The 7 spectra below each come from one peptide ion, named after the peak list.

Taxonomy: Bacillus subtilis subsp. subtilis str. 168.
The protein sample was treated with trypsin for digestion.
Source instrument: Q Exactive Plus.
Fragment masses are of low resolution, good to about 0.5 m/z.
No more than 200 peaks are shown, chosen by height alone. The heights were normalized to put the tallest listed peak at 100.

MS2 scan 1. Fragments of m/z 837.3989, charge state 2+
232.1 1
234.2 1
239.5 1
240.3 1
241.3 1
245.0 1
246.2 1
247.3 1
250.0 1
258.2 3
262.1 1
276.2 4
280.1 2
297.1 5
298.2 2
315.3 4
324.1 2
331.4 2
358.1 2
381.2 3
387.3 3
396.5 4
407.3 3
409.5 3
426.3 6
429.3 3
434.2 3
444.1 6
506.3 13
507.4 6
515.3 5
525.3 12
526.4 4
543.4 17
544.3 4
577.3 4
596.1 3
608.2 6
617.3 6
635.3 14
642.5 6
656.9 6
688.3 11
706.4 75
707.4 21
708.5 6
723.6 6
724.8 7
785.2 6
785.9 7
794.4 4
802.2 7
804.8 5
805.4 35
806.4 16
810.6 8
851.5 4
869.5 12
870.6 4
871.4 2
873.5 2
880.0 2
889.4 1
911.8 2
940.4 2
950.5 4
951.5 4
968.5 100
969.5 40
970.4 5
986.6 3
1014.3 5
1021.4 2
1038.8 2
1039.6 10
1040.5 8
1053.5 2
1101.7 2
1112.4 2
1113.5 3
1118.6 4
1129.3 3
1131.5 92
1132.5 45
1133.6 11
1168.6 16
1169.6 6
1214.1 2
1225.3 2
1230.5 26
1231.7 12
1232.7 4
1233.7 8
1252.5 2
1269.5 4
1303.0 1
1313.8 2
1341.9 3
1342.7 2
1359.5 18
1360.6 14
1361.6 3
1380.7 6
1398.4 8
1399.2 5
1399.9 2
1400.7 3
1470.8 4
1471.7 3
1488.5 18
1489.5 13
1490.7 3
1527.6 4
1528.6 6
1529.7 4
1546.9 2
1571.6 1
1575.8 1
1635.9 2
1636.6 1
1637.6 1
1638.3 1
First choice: GKEEVYYVAETEEK (prob. 99%)
Marked peaks:
  258.2 y2-18
  276.2 y2
  297.1 b3-18
  387.3 y3-18
  426.3 b4-18
  444.1 b4
  506.3 y4
  515.3 a5
  525.3 b5-18
  543.4 b5
  544.3 b5+i
  617.3 y5-18
  635.3 y5
  688.3 b6-18 or y6-18
  706.4 y6 or b6
  805.4 y7
  806.4 y7+i
  851.5 b7-18
  869.5 b7
  870.6 b7+i
  968.5 y8
  969.5 y8+i
  1021.4 b9-18
  1039.6 b9
  1040.5 b9+i
  1113.5 y9-18
  1131.5 y9
  1132.5 y9+i
  1168.6 b10
  1169.6 b10+i
  1230.5 y10
  1269.5 b11
  1359.5 y11
  1360.6 y11+i
  1380.7 b12-18
  1470.8 y12-18
  1527.6 b13

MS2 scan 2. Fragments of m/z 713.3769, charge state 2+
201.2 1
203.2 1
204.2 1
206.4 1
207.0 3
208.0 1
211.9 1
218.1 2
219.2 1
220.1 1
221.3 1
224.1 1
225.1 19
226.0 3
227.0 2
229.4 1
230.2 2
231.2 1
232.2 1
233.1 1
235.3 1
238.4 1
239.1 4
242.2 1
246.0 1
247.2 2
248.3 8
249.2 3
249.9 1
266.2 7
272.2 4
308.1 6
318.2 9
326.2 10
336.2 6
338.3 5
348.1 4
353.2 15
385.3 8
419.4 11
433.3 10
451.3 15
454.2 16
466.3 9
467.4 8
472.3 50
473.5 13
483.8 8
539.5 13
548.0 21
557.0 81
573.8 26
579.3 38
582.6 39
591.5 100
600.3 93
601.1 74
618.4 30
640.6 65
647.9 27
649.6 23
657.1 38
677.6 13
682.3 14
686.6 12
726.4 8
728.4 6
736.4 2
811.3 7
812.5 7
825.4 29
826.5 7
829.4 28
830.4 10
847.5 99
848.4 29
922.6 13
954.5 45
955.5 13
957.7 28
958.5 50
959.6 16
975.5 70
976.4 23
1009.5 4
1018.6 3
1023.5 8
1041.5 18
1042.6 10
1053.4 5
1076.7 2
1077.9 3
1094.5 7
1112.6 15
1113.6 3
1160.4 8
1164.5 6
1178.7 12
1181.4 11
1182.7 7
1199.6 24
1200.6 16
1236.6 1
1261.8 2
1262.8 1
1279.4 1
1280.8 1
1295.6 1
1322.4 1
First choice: ILSHQFVESHTK (prob. 99%)
Marked peaks:
  248.3 y2
  385.3 y3
  433.3 b4-18
  451.3 b4
  454.2 y4-18
  472.3 y4
  473.5 y4+i
  548.0 y9-18(2+)
  557.0 y9(2+)
  579.3 b5
  600.3 y10(2+)
  640.6 b11(2+)
  657.1 y11(2+)
  682.3 y6-18
  726.4 b6
  825.4 b7
  826.5 b7+i
  829.4 y7-18
  830.4 y7-18+i
  847.5 y7
  848.4 y7+i
  954.5 b8
  955.5 b8+i
  975.5 y8
  976.4 y8+i
  1023.5 b9-18
  1041.5 b9
  1042.6 b9+i
  1094.5 y9-18
  1112.6 y9
  1113.6 y9+i
  1178.7 b10
  1182.7 y10-17
  1199.6 y10
  1200.6 y10+i
  1261.8 b11-18
  1262.8 b11-18+i

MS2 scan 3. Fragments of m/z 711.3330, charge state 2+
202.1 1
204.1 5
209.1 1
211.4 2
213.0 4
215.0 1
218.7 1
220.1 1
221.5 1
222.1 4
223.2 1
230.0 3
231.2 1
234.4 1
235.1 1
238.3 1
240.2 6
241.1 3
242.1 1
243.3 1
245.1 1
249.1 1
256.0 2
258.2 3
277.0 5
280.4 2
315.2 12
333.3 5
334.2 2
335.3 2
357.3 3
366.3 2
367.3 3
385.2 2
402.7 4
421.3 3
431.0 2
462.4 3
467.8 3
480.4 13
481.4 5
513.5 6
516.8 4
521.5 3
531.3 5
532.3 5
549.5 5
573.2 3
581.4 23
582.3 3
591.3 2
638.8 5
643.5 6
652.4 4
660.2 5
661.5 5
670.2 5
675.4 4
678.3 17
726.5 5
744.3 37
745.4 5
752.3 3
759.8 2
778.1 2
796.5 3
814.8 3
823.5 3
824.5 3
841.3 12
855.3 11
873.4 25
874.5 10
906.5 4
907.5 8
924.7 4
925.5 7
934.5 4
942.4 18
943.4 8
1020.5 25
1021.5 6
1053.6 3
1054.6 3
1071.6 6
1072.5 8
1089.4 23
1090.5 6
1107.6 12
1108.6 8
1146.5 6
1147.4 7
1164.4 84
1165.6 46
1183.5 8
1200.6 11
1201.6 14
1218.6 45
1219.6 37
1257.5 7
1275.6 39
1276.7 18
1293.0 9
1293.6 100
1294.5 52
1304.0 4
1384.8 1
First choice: KEGSFEYTFEGK (prob. 99%)
Marked peaks:
  204.1 y2
  240.2 b2-18
  258.2 b2
  315.2 b3
  333.3 y3
  385.2 b4-17
  480.4 y4
  481.4 y4+i
  531.3 b5-18
  532.3 b5-17
  549.5 b5
  581.4 y5
  582.3 y5+i
  660.2 b6-18
  678.3 b6
  744.3 y6
  745.4 y6+i
  841.3 b7
  855.3 y7-18
  873.4 y7
  874.5 y7+i
  925.5 b8-17
  942.4 b8
  943.4 b8+i
  1020.5 y8
  1021.5 y8+i
  1071.6 b9-18
  1072.5 b9-17
  1089.4 b9
  1107.6 y9
  1108.6 y9+i
  1146.5 y10-18
  1147.4 y10-17
  1164.4 y10
  1165.6 y10+i
  1200.6 b10-18
  1201.6 b10-17
  1218.6 b10
  1219.6 b10+i
  1257.5 b11-18
  1275.6 b11
  1276.7 b11+i
  1293.6 y11
  1294.5 y11+i

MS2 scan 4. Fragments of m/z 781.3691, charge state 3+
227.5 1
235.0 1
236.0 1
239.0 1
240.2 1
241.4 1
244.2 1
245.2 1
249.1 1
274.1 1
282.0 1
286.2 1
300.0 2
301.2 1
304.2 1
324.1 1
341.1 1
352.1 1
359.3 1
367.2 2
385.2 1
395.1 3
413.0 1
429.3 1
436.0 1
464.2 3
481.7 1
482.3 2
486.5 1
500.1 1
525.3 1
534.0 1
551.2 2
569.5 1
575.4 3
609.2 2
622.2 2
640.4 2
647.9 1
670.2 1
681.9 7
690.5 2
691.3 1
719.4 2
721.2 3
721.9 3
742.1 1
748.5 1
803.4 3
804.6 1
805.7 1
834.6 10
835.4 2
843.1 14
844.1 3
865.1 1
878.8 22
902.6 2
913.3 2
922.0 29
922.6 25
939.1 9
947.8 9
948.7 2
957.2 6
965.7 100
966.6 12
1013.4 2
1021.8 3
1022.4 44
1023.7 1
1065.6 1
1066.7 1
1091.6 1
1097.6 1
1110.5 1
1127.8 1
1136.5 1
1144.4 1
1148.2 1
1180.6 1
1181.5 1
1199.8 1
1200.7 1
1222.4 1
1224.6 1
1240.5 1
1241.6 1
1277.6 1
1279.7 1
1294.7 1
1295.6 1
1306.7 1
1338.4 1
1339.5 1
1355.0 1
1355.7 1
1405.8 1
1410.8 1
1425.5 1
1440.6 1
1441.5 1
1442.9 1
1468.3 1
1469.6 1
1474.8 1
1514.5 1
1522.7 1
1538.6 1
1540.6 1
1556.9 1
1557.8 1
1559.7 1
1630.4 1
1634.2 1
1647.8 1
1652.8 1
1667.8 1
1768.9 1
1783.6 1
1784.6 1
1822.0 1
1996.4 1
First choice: EGIISSAQDFNDYVIDAGYHK (prob. 99%)
Marked peaks:
  300.0 b3
  395.1 b4-18
  482.3 b5-18
  575.4 y5
  640.4 b7-18
  681.9 y18(3+)
  690.5 y6
  691.3 y6+i
  803.4 y7
  843.1 y14(2+)
  878.8 y15(2+)
  922.0 y16(2+)
  965.7 y17(2+)
  1022.4 y18(2+)

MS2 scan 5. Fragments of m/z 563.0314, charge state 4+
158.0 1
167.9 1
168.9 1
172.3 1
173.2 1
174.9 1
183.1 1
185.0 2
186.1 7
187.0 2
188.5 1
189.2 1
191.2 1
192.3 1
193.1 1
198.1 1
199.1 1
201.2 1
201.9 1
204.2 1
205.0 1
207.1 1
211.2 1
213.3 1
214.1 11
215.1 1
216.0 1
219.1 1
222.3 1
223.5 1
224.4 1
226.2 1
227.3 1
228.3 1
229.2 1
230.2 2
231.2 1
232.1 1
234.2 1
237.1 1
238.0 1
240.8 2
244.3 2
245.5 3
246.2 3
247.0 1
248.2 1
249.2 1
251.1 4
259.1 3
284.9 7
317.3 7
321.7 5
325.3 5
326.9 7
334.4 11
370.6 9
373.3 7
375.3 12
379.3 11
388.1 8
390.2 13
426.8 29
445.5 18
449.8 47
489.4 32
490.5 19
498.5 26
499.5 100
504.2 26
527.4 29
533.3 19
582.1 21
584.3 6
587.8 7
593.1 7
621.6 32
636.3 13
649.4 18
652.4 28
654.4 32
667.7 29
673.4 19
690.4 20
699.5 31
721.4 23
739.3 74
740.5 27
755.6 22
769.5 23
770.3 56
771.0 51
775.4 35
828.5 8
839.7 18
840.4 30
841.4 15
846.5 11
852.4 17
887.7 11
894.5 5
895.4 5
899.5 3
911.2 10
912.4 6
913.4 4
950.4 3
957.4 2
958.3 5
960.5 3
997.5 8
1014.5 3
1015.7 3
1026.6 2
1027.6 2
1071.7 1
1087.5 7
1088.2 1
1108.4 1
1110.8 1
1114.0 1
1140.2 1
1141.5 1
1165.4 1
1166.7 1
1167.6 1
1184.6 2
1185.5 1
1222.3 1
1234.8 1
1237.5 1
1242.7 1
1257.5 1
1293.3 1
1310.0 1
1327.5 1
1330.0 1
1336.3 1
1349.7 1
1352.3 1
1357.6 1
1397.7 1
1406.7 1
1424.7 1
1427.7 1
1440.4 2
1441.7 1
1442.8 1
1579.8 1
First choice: NVLIAAASGNDGENALSYPASSK (prob. 90%)
Marked peaks:
  186.1 a2
  214.1 b2
  326.9 y6(2+)
  370.6 y7(2+) or b8(2+)
  375.3 y4-17
  426.8 y8(2+)
  489.4 y5
  533.3 b12-18(2+)
  636.3 b7-17
  652.4 y6
  690.4 b15-18(2+)
  699.5 b15(2+)
  721.4 y7-18
  739.3 y7
  755.6 y15(2+)
  769.5 a9
  852.4 y8
  894.5 b10-17
  1026.6 b11
  1027.6 b11+i

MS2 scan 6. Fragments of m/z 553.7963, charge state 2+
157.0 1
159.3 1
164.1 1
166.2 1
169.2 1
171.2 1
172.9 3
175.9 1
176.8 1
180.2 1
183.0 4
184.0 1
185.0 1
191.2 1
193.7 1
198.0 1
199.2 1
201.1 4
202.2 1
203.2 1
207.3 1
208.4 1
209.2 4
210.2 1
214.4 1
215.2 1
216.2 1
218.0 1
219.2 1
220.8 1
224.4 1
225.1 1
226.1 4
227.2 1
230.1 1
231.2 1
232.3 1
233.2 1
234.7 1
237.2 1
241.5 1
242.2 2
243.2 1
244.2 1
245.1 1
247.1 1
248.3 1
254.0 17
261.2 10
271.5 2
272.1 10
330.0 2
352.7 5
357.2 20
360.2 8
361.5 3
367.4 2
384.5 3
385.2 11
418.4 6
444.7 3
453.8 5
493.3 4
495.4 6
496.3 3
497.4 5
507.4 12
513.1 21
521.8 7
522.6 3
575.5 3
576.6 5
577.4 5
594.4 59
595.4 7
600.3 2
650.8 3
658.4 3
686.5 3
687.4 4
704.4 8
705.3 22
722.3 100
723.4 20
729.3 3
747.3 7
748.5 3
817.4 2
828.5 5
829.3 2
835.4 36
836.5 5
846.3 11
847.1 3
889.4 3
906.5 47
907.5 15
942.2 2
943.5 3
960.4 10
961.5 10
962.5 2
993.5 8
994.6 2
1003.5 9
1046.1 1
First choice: LSAIQSM[Oxidation]VNK (prob. 99%)
Marked peaks:
  201.1 b2
  254.0 b3-18
  261.2 y2
  272.1 b3
  357.2 a4
  360.2 y3
  385.2 b4
  453.8 y8(2+)
  495.4 b5-18
  507.4 y4
  594.4 y5
  595.4 y5+i
  600.3 b6
  704.4 y6-18
  705.3 y6-17
  722.3 y6
  723.4 y6+i
  729.3 b7-18
  747.3 b7
  817.4 y7-18
  828.5 b8-18
  829.3 b8-18+i
  835.4 y7
  836.5 y7+i
  846.3 b8
  847.1 b8+i
  889.4 y8-17
  906.5 y8
  907.5 y8+i
  943.5 b9-17
  960.4 b9
  993.5 y9
  994.6 y9+i

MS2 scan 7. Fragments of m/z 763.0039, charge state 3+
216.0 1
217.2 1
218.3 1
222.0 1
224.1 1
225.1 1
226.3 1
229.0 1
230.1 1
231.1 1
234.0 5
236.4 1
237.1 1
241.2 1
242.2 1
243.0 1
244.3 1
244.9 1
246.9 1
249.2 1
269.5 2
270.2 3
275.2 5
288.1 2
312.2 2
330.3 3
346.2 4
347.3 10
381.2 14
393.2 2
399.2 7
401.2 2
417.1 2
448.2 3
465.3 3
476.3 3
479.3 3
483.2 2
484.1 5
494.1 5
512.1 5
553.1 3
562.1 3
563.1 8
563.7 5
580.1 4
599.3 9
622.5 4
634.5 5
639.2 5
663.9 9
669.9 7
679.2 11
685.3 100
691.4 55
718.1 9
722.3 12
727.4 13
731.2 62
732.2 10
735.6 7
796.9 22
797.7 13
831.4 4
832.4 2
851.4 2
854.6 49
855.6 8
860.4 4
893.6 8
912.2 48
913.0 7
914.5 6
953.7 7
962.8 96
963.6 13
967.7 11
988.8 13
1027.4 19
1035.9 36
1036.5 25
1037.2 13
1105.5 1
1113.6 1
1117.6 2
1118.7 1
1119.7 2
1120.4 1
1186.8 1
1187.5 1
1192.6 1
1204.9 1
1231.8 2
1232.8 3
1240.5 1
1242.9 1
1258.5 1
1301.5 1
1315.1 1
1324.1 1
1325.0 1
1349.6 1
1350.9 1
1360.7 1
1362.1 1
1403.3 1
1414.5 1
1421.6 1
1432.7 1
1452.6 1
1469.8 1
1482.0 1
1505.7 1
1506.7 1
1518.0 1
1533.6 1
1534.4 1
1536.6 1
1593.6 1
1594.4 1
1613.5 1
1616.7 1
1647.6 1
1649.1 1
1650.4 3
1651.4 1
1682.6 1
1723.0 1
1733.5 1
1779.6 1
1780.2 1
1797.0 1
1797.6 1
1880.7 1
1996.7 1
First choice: SEM[Oxidation]TDDSPSYEYLLSYDKK (prob. 90%)
Marked peaks:
  275.2 y2
  346.2 b3-18
  381.2 y9-18(3+) or y9-17(3+)
  465.3 b4
  553.1 y4
  562.1 b5-18
  685.3 y17-18(3+)
  691.4 y17(3+)
  796.9 y13(2+)
  851.4 a8
  854.6 y14(2+)
  912.2 y15(2+)
  962.8 y16(2+)
  1027.4 y17-18(2+) or y17-17(2+)
  1035.9 y17(2+)